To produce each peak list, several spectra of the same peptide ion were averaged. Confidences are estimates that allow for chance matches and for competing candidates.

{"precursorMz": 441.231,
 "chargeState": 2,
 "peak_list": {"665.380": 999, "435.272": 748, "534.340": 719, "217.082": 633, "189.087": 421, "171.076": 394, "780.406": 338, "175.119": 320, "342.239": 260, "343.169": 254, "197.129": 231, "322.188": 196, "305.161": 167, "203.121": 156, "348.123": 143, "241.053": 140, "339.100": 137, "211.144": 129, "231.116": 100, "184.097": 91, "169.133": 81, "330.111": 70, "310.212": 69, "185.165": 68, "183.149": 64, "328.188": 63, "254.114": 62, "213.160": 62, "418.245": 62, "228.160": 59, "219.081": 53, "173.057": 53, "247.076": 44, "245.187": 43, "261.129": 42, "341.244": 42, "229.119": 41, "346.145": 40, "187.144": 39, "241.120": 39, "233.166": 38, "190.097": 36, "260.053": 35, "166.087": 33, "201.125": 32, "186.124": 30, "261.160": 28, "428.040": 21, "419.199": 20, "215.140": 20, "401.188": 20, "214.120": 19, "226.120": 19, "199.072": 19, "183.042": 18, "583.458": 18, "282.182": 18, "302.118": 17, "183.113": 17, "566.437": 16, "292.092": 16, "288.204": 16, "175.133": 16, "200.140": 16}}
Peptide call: TDMVIFR
Chance of being right: 99%
PTMs: none; Chemical formula: C39H64N10O11S; Intensity explained: 66%; Cleavages seen: 6 of 6; Protein's organism: Escherichia coli
Assigned peaks: 665.380 (y5+), 435.272 (y3+), 534.340 (y4+), 217.082 (b2+), 189.087 (a2+), 780.406 (y6+), 175.119 (y1+), 322.188 (y2+), 305.161 (y2-NH3+), 203.121 (MV-CO internal), 348.123 (b3+), 231.116 (MV internal), 330.111 (b3-H2O+), 185.165 (VI-CO internal), 213.160 (VI internal), 418.245 (y3-NH3+), 219.081 (DM-CO internal), 247.076 (DM internal), 346.145 (DMV internal), 233.166 (IF-CO internal), 261.160 (IF internal), 199.072 (b2-H2O+)

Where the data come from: The biological source of the sample is Escherichia coli. Fragmentation by HCD.